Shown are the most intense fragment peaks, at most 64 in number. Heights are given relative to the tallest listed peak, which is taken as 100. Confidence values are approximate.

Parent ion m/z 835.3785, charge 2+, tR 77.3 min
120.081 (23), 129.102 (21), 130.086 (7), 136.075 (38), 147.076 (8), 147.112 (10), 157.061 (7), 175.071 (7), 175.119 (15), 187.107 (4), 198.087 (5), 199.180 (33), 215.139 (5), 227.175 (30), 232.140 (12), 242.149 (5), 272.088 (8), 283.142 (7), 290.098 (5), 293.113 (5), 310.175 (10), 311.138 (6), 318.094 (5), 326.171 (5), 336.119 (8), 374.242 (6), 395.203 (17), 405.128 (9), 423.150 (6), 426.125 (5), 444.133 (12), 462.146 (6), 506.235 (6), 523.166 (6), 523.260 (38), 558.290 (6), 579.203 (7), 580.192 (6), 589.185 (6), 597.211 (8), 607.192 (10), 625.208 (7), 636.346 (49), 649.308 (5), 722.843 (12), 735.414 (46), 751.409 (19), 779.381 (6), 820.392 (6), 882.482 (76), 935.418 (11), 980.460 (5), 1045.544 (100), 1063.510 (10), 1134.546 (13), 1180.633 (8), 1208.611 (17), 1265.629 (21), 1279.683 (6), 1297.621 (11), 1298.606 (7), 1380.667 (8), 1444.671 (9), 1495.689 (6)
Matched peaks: y1 +R = 175.119, y2 +G = 232.140, y3 +Y = 395.203, y4 +Q = 523.260, y5 +I = 636.346, y6 +V = 735.414, y7 +F = 882.482, y8 +Y = 1045.544, y9 +Y = 1208.611, y10 +G = 1265.629, y11 +D = 1380.667, y12 +D = 1495.689, b2 +SS = 175.071, b3 +D = 290.098, b4 +D = 405.128, b5 +G = 462.146, b6 +Y = 625.208, y4-17 = 506.235, b2-18 = 157.061, b3-18 = 272.088, b5-18 = 444.133, b6-18 = 607.192, a2 = 147.076, a6 = 597.211, IQ internal = 242.149, YF-28 internal = 283.142, YF internal = 311.138, SDD internal = 318.094, DGY internal = 336.119, imm F = 120.081, imm Y = 136.075
What it could be:
#1 SSDDGYYFVIQYGR: 99%
PTMs: none
Calculated monoisotopic mass: 1668.7420 Da
Explained intensity: 66%
Cleavages seen: 12 of 13
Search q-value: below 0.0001
From protein: Uncharacterized protein (107980893, A0A7M7IQM1)
Species: Nasonia vitripennis
Measured neutral mass: 1668.742 Da
Residues the ladder does not order: none
Probably co-isolated: ILFYAKDFDTFYK, charge 2, m/z 835.93; its peaks: y1 = 147.112, b2 = 227.175, y2 = 310.175, b3 = 374.242, y4 = 558.290, y6 = 820.392, y7 = 935.418, y8 = 1063.510, y9 = 1134.546, y11 = 1444.671

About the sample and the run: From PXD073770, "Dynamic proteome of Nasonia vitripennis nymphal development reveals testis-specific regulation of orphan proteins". Sample from Nasonia vitripennis. Digestion was done with trypsin. Spectrometer: Q Exactive HF.